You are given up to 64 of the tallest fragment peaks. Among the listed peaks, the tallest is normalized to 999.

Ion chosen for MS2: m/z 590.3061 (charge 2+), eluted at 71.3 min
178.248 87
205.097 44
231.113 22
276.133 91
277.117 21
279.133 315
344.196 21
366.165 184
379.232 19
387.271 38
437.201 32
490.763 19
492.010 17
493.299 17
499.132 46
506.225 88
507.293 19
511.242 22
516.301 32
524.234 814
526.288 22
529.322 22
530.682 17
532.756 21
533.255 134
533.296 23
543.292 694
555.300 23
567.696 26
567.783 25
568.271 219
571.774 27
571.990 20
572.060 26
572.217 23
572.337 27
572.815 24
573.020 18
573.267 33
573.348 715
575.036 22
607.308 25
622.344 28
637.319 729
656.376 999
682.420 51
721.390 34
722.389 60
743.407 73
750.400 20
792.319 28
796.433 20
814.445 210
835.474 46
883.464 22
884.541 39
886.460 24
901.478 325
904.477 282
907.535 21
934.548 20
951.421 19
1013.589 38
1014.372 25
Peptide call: FGAPGIISASPY
Conf.: secure, 99%
Alternatives: none
Mods: none; Molecular formula: C56H82N12O16; Calculated monoisotopic mass: 1178.5972 Da; Precursor error: +0.4 ppm; Intensity explained: 69%; Protein: Polypyrimidine tract-binding protein 1 (PTBP1, P26599); Organism: Homo sapiens; Order not fixed by the main ion series: F1-G2, P4-G5, P11-Y12
Ion assignments: 205.097 b2 | 276.133 b3 | 279.133 y2 | 366.165 y3 | 437.201 y4 | 506.225 y5-H2O | 524.234 y5 | 543.292 b6 | 637.319 y6 | 656.376 b7 | 743.407 b8 | 750.400 y7 | 796.433 b9-H2O | 814.445 b9 | 883.464 b10-H2O | 886.460 y9-H2O | 901.478 b10 | 904.477 y9

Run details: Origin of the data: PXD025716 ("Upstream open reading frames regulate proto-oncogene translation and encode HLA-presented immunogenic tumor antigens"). The origin of the sample is Homo sapiens. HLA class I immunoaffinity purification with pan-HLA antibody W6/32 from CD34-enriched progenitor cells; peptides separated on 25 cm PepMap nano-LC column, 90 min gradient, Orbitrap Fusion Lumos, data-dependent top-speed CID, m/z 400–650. Sample details: material: CD34-enriched hematopoietic progenitor cells from mobilized blood; clinical group: benign (no hematological malignancy); extract: HLA class I peptides (W6/32 immunoaffinity); method: nano-LC-MS/MS, Orbitrap Fusion Lumos, CID, positive. Enzyme field: none; sample not digested. How were the ions fragmented? By CID.